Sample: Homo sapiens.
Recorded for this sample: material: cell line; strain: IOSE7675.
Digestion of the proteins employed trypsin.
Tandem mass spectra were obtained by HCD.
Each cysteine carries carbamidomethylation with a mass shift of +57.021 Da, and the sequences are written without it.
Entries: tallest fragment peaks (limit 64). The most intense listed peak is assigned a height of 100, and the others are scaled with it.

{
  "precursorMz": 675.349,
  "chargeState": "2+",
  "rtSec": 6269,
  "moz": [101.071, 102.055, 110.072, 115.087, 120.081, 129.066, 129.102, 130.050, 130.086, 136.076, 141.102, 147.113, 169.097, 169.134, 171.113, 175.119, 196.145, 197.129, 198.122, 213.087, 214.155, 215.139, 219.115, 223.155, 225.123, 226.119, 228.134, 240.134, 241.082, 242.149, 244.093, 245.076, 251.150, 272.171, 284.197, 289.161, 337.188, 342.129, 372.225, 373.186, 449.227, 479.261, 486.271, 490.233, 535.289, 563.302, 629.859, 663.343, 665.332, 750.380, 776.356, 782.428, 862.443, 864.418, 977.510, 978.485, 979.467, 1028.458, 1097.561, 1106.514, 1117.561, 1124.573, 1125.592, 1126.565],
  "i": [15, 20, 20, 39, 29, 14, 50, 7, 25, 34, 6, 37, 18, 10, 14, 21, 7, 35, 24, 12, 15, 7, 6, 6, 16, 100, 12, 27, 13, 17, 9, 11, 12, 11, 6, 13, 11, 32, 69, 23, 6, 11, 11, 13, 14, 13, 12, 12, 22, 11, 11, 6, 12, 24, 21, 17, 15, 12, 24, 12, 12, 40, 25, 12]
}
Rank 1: PQFLNSGAYPQK
Probability correct: 0.99
Close rivals: nothing close
Modifications: none; Formula: C62H92N16O18; Bonds covered: 8 of 11; Protein: SH2 domain-containing protein 4A (SH2D4A, Q9H788); Measured neutral mass: 1348.683 Da; Stretches of unproven order: P1-Q2, G7-A8, P10-Q11
What each peak is:
101.071 → immonium Q
120.081 → immonium F
129.066 → int(GA)
129.102 → y1-H2O+
130.086 → y1-NH3+
136.076 → immonium Y
147.113 → y1+
198.122 → a2+
226.119 → b2+
228.134 → int(LN)
372.225 → y3+
373.186 → b3+
486.271 → b4+
535.289 → y4+
663.343 → y6+
750.380 → y7+
864.418 → y8+
977.510 → y9+
1124.573 → y10+